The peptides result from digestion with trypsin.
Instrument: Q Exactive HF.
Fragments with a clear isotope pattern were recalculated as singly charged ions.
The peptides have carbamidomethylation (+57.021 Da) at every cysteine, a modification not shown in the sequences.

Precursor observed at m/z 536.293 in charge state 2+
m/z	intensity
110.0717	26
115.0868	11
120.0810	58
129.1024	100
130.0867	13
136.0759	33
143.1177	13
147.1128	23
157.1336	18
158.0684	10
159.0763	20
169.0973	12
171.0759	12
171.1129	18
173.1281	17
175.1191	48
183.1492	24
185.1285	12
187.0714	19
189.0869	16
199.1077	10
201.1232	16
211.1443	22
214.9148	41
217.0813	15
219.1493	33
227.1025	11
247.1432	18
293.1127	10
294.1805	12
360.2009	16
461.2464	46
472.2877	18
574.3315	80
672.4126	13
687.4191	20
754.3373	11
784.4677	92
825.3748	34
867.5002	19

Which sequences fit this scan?
ADTPLLTGQR (99%)

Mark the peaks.
| m/z | ion |
|---|---|
| 175.12 | y_1 |
| 360.20 | y_3 |
| 461.25 | y_4 |
| 574.33 | y_5 |
| 687.42 | y_6 |
| 784.47 | y_7 |
| 187.07 | b_2 |
| 867.50 | y_8-H2O |
| 159.08 | a_2 |